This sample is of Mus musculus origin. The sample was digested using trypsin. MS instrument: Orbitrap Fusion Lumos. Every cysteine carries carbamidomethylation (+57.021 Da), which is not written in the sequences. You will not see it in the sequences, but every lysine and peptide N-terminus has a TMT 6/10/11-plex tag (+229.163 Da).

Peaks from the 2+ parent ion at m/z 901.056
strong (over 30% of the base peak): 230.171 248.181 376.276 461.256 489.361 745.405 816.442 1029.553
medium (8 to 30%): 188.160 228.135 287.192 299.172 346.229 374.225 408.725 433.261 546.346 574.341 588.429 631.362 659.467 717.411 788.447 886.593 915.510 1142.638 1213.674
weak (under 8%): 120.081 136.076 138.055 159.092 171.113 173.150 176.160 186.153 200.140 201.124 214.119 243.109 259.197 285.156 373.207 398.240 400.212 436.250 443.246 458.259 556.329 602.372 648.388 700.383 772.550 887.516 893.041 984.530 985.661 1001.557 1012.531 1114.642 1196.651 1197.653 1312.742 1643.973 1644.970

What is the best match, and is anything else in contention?
GSSLGNAVNLAVLK
Confidence in the match: very strong, 99%

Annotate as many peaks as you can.
376.276 is y1 +K, 489.361 is y2 +L, 588.429 is y3 +V, 659.467 is y4 +A, 772.550 is y5 +L, 886.593 is y6 +N, 985.661 is y7 +V, 287.192 is b1 +G, 374.225 is b2 +S, 461.256 is b3 +S, 574.341 is b4 +L, 631.362 is b5 +G, 745.405 is b6 +N, 816.442 is b7 +A, 915.510 is b8 +V, 1029.553 is b9 +N, 1142.638 is b10 +L, 1213.674 is b11 +A, 1312.742 is b12 +V, 443.246 is b3-H2O, 556.329 is b4-H2O, 1012.531 is b9-NH3, 1196.651 is b11-NH3, 259.197 is a1, 346.229 is a2, 433.261 is a3, 546.346 is a4, 717.411 is a6, 788.447 is a7, 887.516 is a8, 1001.557 is a9, 1114.642 is a10, 171.113 is int. LG, 200.140 is int. NL-CO, 201.124 is int. SL, 214.119 is int. VN, 228.135 is int. NL, 243.109 is int. GNA, 285.156 is int. LGN, 299.172 is int. NLA, 398.240 is int. AVNL, 230.171 is tag ion, 1197.653 is b11-NH3 iso1